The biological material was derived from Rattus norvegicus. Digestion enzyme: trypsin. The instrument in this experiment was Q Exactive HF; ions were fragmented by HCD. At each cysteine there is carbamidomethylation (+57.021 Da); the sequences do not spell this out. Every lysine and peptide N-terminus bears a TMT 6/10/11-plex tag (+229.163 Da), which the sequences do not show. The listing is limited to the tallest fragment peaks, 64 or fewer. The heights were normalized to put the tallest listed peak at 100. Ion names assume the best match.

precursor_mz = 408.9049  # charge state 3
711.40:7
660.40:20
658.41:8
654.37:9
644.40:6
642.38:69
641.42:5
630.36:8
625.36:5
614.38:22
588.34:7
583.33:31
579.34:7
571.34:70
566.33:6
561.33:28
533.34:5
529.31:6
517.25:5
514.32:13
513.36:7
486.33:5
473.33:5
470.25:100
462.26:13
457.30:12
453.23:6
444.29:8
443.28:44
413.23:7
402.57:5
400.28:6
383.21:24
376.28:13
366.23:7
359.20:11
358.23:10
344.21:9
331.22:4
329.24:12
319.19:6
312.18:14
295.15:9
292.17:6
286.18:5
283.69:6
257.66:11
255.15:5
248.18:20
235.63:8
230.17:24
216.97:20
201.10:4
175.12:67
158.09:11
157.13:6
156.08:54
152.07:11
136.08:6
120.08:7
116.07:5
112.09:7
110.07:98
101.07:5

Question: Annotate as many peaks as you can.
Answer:
mz,ion
175.12,y1
312.18,y2
383.21,y3
470.25,y4
235.63,y4^2
583.33,y5
292.17,y5^2
654.37,y6
711.40,y7
329.24,b1
443.28,b2
514.32,b3
571.34,b4
642.38,b5
158.09,y1-NH3
295.15,y2-NH3
453.23,y4-NH3
625.36,b5-NH3
486.33,a3
614.38,a5
110.07,imm H
112.09,imm R-NH3
230.17,cleaved tag

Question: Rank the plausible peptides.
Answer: VNAGALSAHR (high, 99%)